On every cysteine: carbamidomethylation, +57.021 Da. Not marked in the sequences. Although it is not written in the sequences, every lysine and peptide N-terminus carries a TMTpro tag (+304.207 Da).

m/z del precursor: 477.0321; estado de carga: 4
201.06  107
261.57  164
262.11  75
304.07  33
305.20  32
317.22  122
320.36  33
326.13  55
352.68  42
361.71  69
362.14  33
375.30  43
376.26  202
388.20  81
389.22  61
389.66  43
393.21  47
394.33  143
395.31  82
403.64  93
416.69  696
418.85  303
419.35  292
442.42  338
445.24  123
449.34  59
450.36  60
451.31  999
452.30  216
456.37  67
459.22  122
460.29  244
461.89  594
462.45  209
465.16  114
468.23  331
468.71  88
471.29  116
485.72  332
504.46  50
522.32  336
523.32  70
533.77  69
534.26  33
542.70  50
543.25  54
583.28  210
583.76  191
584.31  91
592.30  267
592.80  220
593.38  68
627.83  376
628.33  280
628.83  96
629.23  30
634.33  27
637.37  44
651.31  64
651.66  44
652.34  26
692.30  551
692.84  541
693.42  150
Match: LAHNTAATVAEAK 99%
Formula: C71[13C]14H143N19[15N]4O25
Calculated mass: 1904.0977 Da
Intensity explained: 35%
Cleavages seen: 5 of 12
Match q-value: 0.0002
From protein: Transaldolase (tal, A0A291Q5R4)
Location: 114-126
Order not shown by the fragments: L1-A7, T8-V9
Matched peaks: 451.31 y1, 461.89 y6^2, 692.30 b11^2, 627.83 b10^2, 522.32 y2, 592.30 b9^2, 452.30 y1 isotope, 583.28 y9^2 or b9-H2O^2, 471.29 b2-H2O, 523.32 y2 isotope, 651.31 y3

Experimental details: Sampled organism(s): Streptomyces formicae. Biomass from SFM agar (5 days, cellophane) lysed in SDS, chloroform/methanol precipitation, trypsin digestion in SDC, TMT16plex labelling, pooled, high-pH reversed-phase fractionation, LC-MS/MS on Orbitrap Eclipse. The sample: material: whole-cell biomass; medium: SFM agar; time: 5 days growth. Proteolysis: trypsin. The fragmentation method was CID, and the measurements were made on Orbitrap Eclipse. Fragment masses are of low resolution, good to about 0.5 m/z.